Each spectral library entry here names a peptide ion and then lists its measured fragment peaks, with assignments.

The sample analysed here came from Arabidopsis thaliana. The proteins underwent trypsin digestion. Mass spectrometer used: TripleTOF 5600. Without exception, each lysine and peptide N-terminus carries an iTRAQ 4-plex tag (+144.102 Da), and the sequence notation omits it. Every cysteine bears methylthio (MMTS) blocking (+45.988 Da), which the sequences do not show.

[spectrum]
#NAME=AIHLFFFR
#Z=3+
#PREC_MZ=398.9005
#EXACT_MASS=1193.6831
[120.076, 100]
[616.320, 87] y_4
[110.065, 76]
[466.299, 57]
[466.279, 55] b_3
[216.146, 53] b_1
[469.253, 32] y_3
[267.147, 24]
[329.234, 24] b_2
[469.239, 24]
[329.221, 22]
[469.270, 22]
[616.351, 22]
[438.303, 21]
[729.394, 19] y_5
[145.101, 19]
[188.149, 17] a_1
[452.232, 15] y_3-NH3
[233.644, 15] b_3++
[322.180, 14] y_2
[233.160, 14]
[796.120, 12]
[295.140, 12]
[438.279, 12]
[729.429, 12]
[301.232, 11] a_2
[305.165, 11] y_2-NH3
[103.053, 11]
[175.122, 11] y_1
[290.183, 10] b_4++
[579.368, 9] b_4
[120.089, 9]
[465.295, 9]
[219.652, 8]
[464.276, 7]
[349.726, 7]
[551.376, 7] a_4
[581.296, 3]
[599.287, 3] y_4-NH3
[600.290, 3]
Certainty: 0.99